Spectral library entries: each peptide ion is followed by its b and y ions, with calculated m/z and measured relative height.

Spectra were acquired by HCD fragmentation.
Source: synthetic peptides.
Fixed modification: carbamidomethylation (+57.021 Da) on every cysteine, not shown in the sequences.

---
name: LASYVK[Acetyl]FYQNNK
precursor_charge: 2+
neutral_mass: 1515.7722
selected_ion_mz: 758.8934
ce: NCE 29
peaks:
- {mz: 147.113, intensity: 60, assignment: "y1"}
- {mz: 185.128, intensity: 280, assignment: "b2"}
- {mz: 261.156, intensity: 150, assignment: "y2"}
- {mz: 272.160, intensity: 230, assignment: "b3"}
- {mz: 375.199, intensity: 280, assignment: "y3"}
- {mz: 435.224, intensity: 40, assignment: "b4"}
- {mz: 492.251, intensity: 60, assignment: "y7++"}
- {mz: 503.257, intensity: 170, assignment: "y4"}
- {mz: 534.292, intensity: 60, assignment: "b5"}
- {mz: 541.785, intensity: 170, assignment: "y8++"}
- {mz: 623.317, intensity: 50, assignment: "y9++"}
- {mz: 666.321, intensity: 440, assignment: "y5"}
- {mz: 813.389, intensity: 790, assignment: "y6"}
- {mz: 983.495, intensity: 1000, assignment: "y7"}
- {mz: 1082.563, intensity: 530, assignment: "y8"}
- {mz: 1245.626, intensity: 160, assignment: "y9"}
- {mz: 1332.658, intensity: 270, assignment: "y10"}

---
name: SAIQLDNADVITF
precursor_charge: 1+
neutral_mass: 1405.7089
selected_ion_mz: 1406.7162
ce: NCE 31
peaks:
- {mz: 272.160, intensity: 680, assignment: "b3"}
- {mz: 400.219, intensity: 1000, assignment: "b4"}
- {mz: 513.303, intensity: 790, assignment: "b5"}
- {mz: 628.330, intensity: 630, assignment: "b6"}
- {mz: 742.373, intensity: 240, assignment: "b7"}
- {mz: 813.410, intensity: 910, assignment: "b8"}
- {mz: 928.437, intensity: 660, assignment: "b9"}
- {mz: 1027.505, intensity: 430, assignment: "b10"}

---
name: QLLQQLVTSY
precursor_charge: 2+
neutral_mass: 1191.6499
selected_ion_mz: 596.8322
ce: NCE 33
peaks:
- {mz: 182.081, intensity: 1000, assignment: "y1"}
- {mz: 242.150, intensity: 370, assignment: "b2"}
- {mz: 269.113, intensity: 940, assignment: "y2"}
- {mz: 355.234, intensity: 200, assignment: "b3"}
- {mz: 370.161, intensity: 180, assignment: "y3"}
- {mz: 483.293, intensity: 280, assignment: "b4"}
- {mz: 611.351, intensity: 460, assignment: "b5"}
- {mz: 724.435, intensity: 330, assignment: "b6"}
- {mz: 823.504, intensity: 110, assignment: "b7"}

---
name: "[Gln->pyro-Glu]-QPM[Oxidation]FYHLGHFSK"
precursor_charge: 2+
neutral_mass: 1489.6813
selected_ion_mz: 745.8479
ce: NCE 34
peaks:
- {mz: 147.113, intensity: 240, assignment: "y1"}
- {mz: 209.092, intensity: 140, assignment: "b2"}
- {mz: 234.145, intensity: 610, assignment: "y2"}
- {mz: 356.127, intensity: 1000, assignment: "b3"}
- {mz: 381.213, intensity: 440, assignment: "y3"}
- {mz: 413.222, intensity: 70, assignment: "y7++"}
- {mz: 494.754, intensity: 40, assignment: "y8++"}
- {mz: 503.196, intensity: 170, assignment: "b4"}
- {mz: 518.272, intensity: 160, assignment: "y4"}
- {mz: 555.745, intensity: 150, assignment: "b9++"}
- {mz: 568.288, intensity: 50, assignment: "y9++"}
- {mz: 575.294, intensity: 430, assignment: "y5"}
- {mz: 641.805, intensity: 30, assignment: "y10++"}
- {mz: 666.259, intensity: 50, assignment: "b5"}
- {mz: 672.795, intensity: 30, assignment: "b11++"}
- {mz: 688.378, intensity: 320, assignment: "y6"}
- {mz: 803.318, intensity: 170, assignment: "b6"}
- {mz: 825.437, intensity: 400, assignment: "y7"}
- {mz: 916.402, intensity: 70, assignment: "b7"}
- {mz: 973.424, intensity: 110, assignment: "b8"}
- {mz: 988.500, intensity: 160, assignment: "y8"}
- {mz: 1110.483, intensity: 80, assignment: "b9"}
- {mz: 1135.568, intensity: 60, assignment: "y9"}
- {mz: 1257.551, intensity: 20, assignment: "b10"}

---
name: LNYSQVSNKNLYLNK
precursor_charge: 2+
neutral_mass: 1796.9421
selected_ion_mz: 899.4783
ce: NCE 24
peaks:
- {mz: 147.113, intensity: 192, assignment: "y1"}
- {mz: 228.134, intensity: 615, assignment: "b2"}
- {mz: 261.156, intensity: 1000, assignment: "y2"}
- {mz: 374.240, intensity: 641, assignment: "y3"}
- {mz: 391.198, intensity: 321, assignment: "b3"}
- {mz: 478.230, intensity: 179, assignment: "b4"}
- {mz: 537.303, intensity: 461, assignment: "y4"}
- {mz: 574.788, intensity: 77, assignment: "b10++"}
- {mz: 606.288, intensity: 192, assignment: "b5"}
- {mz: 631.330, intensity: 128, assignment: "b11++"}
- {mz: 650.387, intensity: 154, assignment: "y5"}
- {mz: 660.867, intensity: 90, assignment: "y11++"}
- {mz: 704.383, intensity: 449, assignment: "y12++"}
- {mz: 705.357, intensity: 308, assignment: "b6"}
- {mz: 712.862, intensity: 141, assignment: "b12++"}
- {mz: 764.430, intensity: 231, assignment: "y6"}
- {mz: 769.404, intensity: 64, assignment: "b13++"}
- {mz: 785.915, intensity: 692, assignment: "y13++"}
- {mz: 792.389, intensity: 77, assignment: "b7"}
- {mz: 826.426, intensity: 141, assignment: "b14++"}
- {mz: 842.936, intensity: 282, assignment: "y14++"}
- {mz: 892.525, intensity: 141, assignment: "y7"}
- {mz: 906.432, intensity: 51, assignment: "b8"}
- {mz: 1006.568, intensity: 154, assignment: "y8"}
- {mz: 1034.526, intensity: 90, assignment: "b9"}
- {mz: 1093.600, intensity: 782, assignment: "y9"}
- {mz: 1148.569, intensity: 115, assignment: "b10"}
- {mz: 1192.668, intensity: 385, assignment: "y10"}
- {mz: 1261.654, intensity: 295, assignment: "b11"}
- {mz: 1320.727, intensity: 154, assignment: "y11"}
- {mz: 1407.759, intensity: 231, assignment: "y12"}
- {mz: 1424.717, intensity: 295, assignment: "b12"}
- {mz: 1537.801, intensity: 282, assignment: "b13"}
- {mz: 1570.822, intensity: 64, assignment: "y13"}
- {mz: 1651.844, intensity: 64, assignment: "b14"}

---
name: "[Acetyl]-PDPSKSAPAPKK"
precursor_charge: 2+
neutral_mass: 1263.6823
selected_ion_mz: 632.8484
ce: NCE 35
peaks:
- {mz: 147.113, intensity: 250, assignment: "y1"}
- {mz: 255.098, intensity: 270, assignment: "b2"}
- {mz: 275.208, intensity: 200, assignment: "y2"}
- {mz: 352.150, intensity: 110, assignment: "b3"}
- {mz: 372.261, intensity: 1000, assignment: "y3"}
- {mz: 411.703, intensity: 20, assignment: "b8++"}
- {mz: 413.761, intensity: 60, assignment: "y8++"}
- {mz: 439.182, intensity: 60, assignment: "b4"}
- {mz: 443.298, intensity: 80, assignment: "y4"}
- {mz: 457.277, intensity: 80, assignment: "y9++"}
- {mz: 505.803, intensity: 900, assignment: "y10++"}
- {mz: 540.350, intensity: 550, assignment: "y5"}
- {mz: 567.277, intensity: 20, assignment: "b5"}
- {mz: 611.388, intensity: 170, assignment: "y6"}
- {mz: 654.309, intensity: 100, assignment: "b6"}
- {mz: 698.420, intensity: 460, assignment: "y7"}
- {mz: 725.346, intensity: 220, assignment: "b7"}
- {mz: 822.399, intensity: 20, assignment: "b8"}
- {mz: 826.515, intensity: 180, assignment: "y8"}
- {mz: 893.436, intensity: 200, assignment: "b9"}
- {mz: 913.547, intensity: 250, assignment: "y9"}
- {mz: 1010.599, intensity: 430, assignment: "y10"}
- {mz: 1118.584, intensity: 20, assignment: "b11"}
- {mz: 1125.626, intensity: 150, assignment: "y11"}

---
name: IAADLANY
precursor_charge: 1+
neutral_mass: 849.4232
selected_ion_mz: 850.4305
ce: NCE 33
peaks:
- {mz: 182.081, intensity: 20, assignment: "y1"}
- {mz: 185.128, intensity: 340, assignment: "b2"}
- {mz: 256.166, intensity: 130, assignment: "b3"}
- {mz: 296.124, intensity: 120, assignment: "y2"}
- {mz: 367.161, intensity: 30, assignment: "y3"}
- {mz: 371.193, intensity: 1000, assignment: "b4"}
- {mz: 480.245, intensity: 20, assignment: "y4"}
- {mz: 484.277, intensity: 180, assignment: "b5"}
- {mz: 555.314, intensity: 100, assignment: "b6"}
- {mz: 669.357, intensity: 40, assignment: "b7"}

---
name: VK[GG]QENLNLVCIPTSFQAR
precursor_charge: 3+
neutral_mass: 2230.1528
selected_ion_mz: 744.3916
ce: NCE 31
peaks:
- {mz: 175.119, intensity: 20, assignment: "y1"}
- {mz: 246.156, intensity: 10, assignment: "y2"}
- {mz: 342.214, intensity: 30, assignment: "b2"}
- {mz: 357.182, intensity: 20, assignment: "b5++"}
- {mz: 374.215, intensity: 10, assignment: "y3"}
- {mz: 403.711, intensity: 190, assignment: "y7++"}
- {mz: 413.725, intensity: 30, assignment: "b6++"}
- {mz: 460.253, intensity: 20, assignment: "y8++"}
- {mz: 470.272, intensity: 20, assignment: "b3"}
- {mz: 470.746, intensity: 120, assignment: "b7++"}
- {mz: 521.283, intensity: 30, assignment: "y4"}
- {mz: 527.288, intensity: 170, assignment: "b8++"}
- {mz: 576.822, intensity: 20, assignment: "b9++"}
- {mz: 608.315, intensity: 70, assignment: "y5"}
- {mz: 656.838, intensity: 10, assignment: "b10++"}
- {mz: 709.363, intensity: 80, assignment: "y6"}
- {mz: 713.358, intensity: 50, assignment: "b5"}
- {mz: 806.416, intensity: 1000, assignment: "y7"}
- {mz: 826.442, intensity: 70, assignment: "b6"}
- {mz: 919.500, intensity: 110, assignment: "y8"}
- {mz: 940.485, intensity: 120, assignment: "b7"}
- {mz: 1053.569, intensity: 80, assignment: "b8"}
- {mz: 1079.530, intensity: 290, assignment: "y9"}
- {mz: 1152.637, intensity: 40, assignment: "b9"}
- {mz: 1178.599, intensity: 50, assignment: "y10"}
- {mz: 1312.668, intensity: 20, assignment: "b10"}

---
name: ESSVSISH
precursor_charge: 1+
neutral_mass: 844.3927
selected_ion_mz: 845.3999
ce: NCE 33
peaks:
- {mz: 156.077, intensity: 620, assignment: "y1"}
- {mz: 243.109, intensity: 1000, assignment: "y2"}
- {mz: 304.114, intensity: 200, assignment: "b3"}
- {mz: 356.193, intensity: 140, assignment: "y3"}
- {mz: 403.182, intensity: 340, assignment: "b4"}
- {mz: 443.225, intensity: 450, assignment: "y4"}
- {mz: 490.214, intensity: 500, assignment: "b5"}

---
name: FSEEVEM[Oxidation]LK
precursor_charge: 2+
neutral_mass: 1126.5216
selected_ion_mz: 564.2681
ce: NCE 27
peaks:
- {mz: 147.113, intensity: 130, assignment: "y1"}
- {mz: 235.108, intensity: 1000, assignment: "b2"}
- {mz: 260.197, intensity: 120, assignment: "y2"}
- {mz: 318.175, intensity: 80, assignment: "y5++"}
- {mz: 364.150, intensity: 120, assignment: "b3"}
- {mz: 407.232, intensity: 230, assignment: "y3"}
- {mz: 447.218, intensity: 70, assignment: "y7++"}
- {mz: 490.734, intensity: 100, assignment: "y8++"}
- {mz: 493.193, intensity: 170, assignment: "b4"}
- {mz: 536.275, intensity: 550, assignment: "y4"}
- {mz: 592.261, intensity: 40, assignment: "b5"}
- {mz: 635.343, intensity: 500, assignment: "y5"}
- {mz: 721.304, intensity: 20, assignment: "b6"}
- {mz: 764.386, intensity: 530, assignment: "y6"}
- {mz: 893.428, intensity: 750, assignment: "y7"}
- {mz: 980.461, intensity: 580, assignment: "y8"}

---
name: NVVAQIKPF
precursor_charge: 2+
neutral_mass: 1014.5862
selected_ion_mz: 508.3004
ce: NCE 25
peaks:
- {mz: 166.086, intensity: 40, assignment: "y1"}
- {mz: 214.119, intensity: 690, assignment: "b2"}
- {mz: 263.139, intensity: 330, assignment: "y2"}
- {mz: 313.187, intensity: 390, assignment: "b3"}
- {mz: 316.692, intensity: 10, assignment: "y5++"}
- {mz: 384.224, intensity: 50, assignment: "b4"}
- {mz: 391.234, intensity: 140, assignment: "y3"}
- {mz: 401.745, intensity: 60, assignment: "y7++"}
- {mz: 451.279, intensity: 10, assignment: "y8++"}
- {mz: 504.318, intensity: 90, assignment: "y4"}
- {mz: 512.283, intensity: 50, assignment: "b5"}
- {mz: 625.367, intensity: 130, assignment: "b6"}
- {mz: 632.377, intensity: 120, assignment: "y5"}
- {mz: 703.414, intensity: 600, assignment: "y6"}
- {mz: 753.462, intensity: 20, assignment: "b7"}
- {mz: 802.482, intensity: 1000, assignment: "y7"}

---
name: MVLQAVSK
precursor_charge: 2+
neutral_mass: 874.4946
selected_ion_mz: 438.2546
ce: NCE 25
peaks:
- {mz: 147.113, intensity: 20, assignment: "y1"}
- {mz: 231.116, intensity: 280, assignment: "b2"}
- {mz: 234.145, intensity: 50, assignment: "y2"}
- {mz: 323.200, intensity: 50, assignment: "y6++"}
- {mz: 333.213, intensity: 30, assignment: "y3"}
- {mz: 344.200, intensity: 20, assignment: "b3"}
- {mz: 372.734, intensity: 10, assignment: "y7++"}
- {mz: 404.250, intensity: 80, assignment: "y4"}
- {mz: 532.309, intensity: 130, assignment: "y5"}
- {mz: 543.296, intensity: 10, assignment: "b5"}
- {mz: 645.393, intensity: 1000, assignment: "y6"}
- {mz: 744.461, intensity: 260, assignment: "y7"}

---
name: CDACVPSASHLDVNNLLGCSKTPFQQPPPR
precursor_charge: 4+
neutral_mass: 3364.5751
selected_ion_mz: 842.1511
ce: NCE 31
peaks:
- {mz: 175.119, intensity: 150, assignment: "y1"}
- {mz: 272.172, intensity: 60, assignment: "y2"}
- {mz: 276.065, intensity: 900, assignment: "b2"}
- {mz: 347.102, intensity: 1000, assignment: "b3"}
- {mz: 369.224, intensity: 150, assignment: "y3"}
- {mz: 435.235, intensity: 160, assignment: "y7++"}
- {mz: 466.277, intensity: 680, assignment: "y4"}
- {mz: 483.761, intensity: 70, assignment: "y8++"}
- {mz: 507.133, intensity: 310, assignment: "b4"}
- {mz: 594.336, intensity: 130, assignment: "y5"}
- {mz: 606.201, intensity: 100, assignment: "b5"}
- {mz: 641.849, intensity: 30, assignment: "y11++"}
- {mz: 721.864, intensity: 40, assignment: "y12++"}
- {mz: 722.394, intensity: 100, assignment: "y6"}
- {mz: 750.375, intensity: 200, assignment: "y13++"}
- {mz: 806.750, intensity: 60, assignment: "y21+++"}
- {mz: 806.917, intensity: 110, assignment: "y14++"}
- {mz: 820.843, intensity: 40, assignment: "b15++"}
- {mz: 835.760, intensity: 40, assignment: "y22+++"}
- {mz: 863.459, intensity: 90, assignment: "y15++"}
- {mz: 869.463, intensity: 40, assignment: "y7"}
- {mz: 888.450, intensity: 60, assignment: "y24+++"}
- {mz: 920.480, intensity: 70, assignment: "y16++"}
- {mz: 920.801, intensity: 710, assignment: "y25+++"}
- {mz: 953.824, intensity: 100, assignment: "y26+++"}
- {mz: 966.516, intensity: 950, assignment: "y8"}
- {mz: 977.502, intensity: 120, assignment: "y17++"}
- {mz: 1007.167, intensity: 30, assignment: "y27+++"}
- {mz: 1027.036, intensity: 60, assignment: "y18++"}
- {mz: 1064.495, intensity: 30, assignment: "b29+++"}
- {mz: 1067.563, intensity: 440, assignment: "y9"}
- {mz: 1084.549, intensity: 200, assignment: "y19++"}
- {mz: 1141.092, intensity: 130, assignment: "y20++"}
- {mz: 1195.658, intensity: 90, assignment: "y10"}
- {mz: 1209.621, intensity: 70, assignment: "y21++"}
- {mz: 1253.137, intensity: 40, assignment: "y22++"}
- {mz: 1282.690, intensity: 100, assignment: "y11"}
- {mz: 1380.698, intensity: 160, assignment: "y25++"}
- {mz: 1442.721, intensity: 70, assignment: "y12"}
- {mz: 1499.742, intensity: 190, assignment: "y13"}
- {mz: 1612.826, intensity: 60, assignment: "y14"}

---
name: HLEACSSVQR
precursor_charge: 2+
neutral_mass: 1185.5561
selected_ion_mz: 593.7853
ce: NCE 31
peaks:
- {mz: 175.119, intensity: 60, assignment: "y1"}
- {mz: 251.150, intensity: 640, assignment: "b2"}
- {mz: 303.178, intensity: 20, assignment: "y2"}
- {mz: 380.193, intensity: 90, assignment: "b3"}
- {mz: 451.230, intensity: 50, assignment: "b4"}
- {mz: 489.278, intensity: 20, assignment: "y4"}
- {mz: 525.256, intensity: 10, assignment: "y9++"}
- {mz: 576.310, intensity: 70, assignment: "y5"}
- {mz: 611.261, intensity: 10, assignment: "b5"}
- {mz: 736.341, intensity: 130, assignment: "y6"}
- {mz: 807.378, intensity: 310, assignment: "y7"}
- {mz: 884.393, intensity: 10, assignment: "b8"}
- {mz: 936.420, intensity: 1000, assignment: "y8"}
- {mz: 1012.452, intensity: 20, assignment: "b9"}
- {mz: 1049.504, intensity: 370, assignment: "y9"}